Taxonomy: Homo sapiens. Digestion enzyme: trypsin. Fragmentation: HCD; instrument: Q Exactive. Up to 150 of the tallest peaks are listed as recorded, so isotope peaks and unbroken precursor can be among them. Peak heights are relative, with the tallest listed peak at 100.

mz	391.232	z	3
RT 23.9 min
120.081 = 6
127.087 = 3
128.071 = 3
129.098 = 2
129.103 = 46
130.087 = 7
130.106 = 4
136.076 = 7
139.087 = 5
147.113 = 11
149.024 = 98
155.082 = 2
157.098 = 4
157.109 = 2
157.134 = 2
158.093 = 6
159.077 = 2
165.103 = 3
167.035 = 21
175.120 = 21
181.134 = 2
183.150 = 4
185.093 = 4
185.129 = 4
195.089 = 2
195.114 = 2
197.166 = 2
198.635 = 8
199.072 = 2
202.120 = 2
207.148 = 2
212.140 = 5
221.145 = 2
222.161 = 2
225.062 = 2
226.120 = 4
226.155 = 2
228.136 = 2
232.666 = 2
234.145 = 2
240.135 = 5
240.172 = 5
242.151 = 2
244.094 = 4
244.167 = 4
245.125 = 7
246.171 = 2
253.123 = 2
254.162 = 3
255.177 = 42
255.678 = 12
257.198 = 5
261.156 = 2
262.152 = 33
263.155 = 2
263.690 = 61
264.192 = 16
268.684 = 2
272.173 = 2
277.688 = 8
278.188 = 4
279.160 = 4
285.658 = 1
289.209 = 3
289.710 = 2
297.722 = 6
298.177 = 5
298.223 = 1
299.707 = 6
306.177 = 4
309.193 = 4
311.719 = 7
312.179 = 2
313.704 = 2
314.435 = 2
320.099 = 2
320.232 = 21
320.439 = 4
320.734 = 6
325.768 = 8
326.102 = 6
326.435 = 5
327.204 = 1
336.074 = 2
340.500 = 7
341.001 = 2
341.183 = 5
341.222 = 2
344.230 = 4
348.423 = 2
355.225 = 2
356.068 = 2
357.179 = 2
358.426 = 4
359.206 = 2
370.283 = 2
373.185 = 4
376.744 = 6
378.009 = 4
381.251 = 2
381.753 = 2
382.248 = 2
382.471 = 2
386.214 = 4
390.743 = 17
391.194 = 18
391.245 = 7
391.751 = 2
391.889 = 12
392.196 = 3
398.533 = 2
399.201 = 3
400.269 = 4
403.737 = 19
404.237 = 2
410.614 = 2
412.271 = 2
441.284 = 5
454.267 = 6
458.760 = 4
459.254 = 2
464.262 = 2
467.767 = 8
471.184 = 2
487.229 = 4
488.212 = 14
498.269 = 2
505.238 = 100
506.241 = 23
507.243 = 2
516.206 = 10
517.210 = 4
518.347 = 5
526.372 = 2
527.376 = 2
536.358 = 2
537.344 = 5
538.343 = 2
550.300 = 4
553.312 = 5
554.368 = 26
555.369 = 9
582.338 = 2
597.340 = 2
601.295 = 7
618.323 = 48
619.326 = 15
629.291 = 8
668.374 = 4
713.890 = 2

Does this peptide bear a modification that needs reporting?
No modification to report.

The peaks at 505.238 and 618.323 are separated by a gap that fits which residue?
Measured gap 113.085 versus residue mass 113.084: a match to leucine or isoleucine (L/I).

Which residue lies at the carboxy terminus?
R (arginine).

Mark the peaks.
y4	505.238
y5	618.323
b2^2	129.103
y2	262.152
b5	554.368
y4 isotope	506.241
y1	175.120
y5 isotope	619.326
y4-NH3	488.212
b5 isotope	555.369
b5^2	277.688
y5-NH3	601.295
y2-NH3	245.125
y1-NH3	158.093
b5-NH3	537.344
b2	257.198
b4	441.284
b4-H2O^2	212.140
b2-NH3	240.172
int(SPI)	298.177
y3-H2O	373.185
y4-H2O	487.229
b5^2 isotope	278.188
b3	344.230
int(IIN)	341.222
b5-H2O	536.358
b4^2	221.145
b7-H2O^2	382.248
y1-H2O	157.109
a5	526.372
b5-H2O^2	268.684
y2 isotope	263.155
y4 2nd isotope	507.243
int(INE)	357.179
b5-NH3 isotope	538.343
y4^2	253.123
b3-NH3	327.204

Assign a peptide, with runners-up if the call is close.
KKSPIINESR - 0.99

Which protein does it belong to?
Serine/threonine-protein kinase PRP4 homolog (PRP4K, Q13523), residues 275 to 284.

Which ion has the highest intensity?
Peak m/z 505.238 -> y4: the last 4 residues (NESR), charge 1+.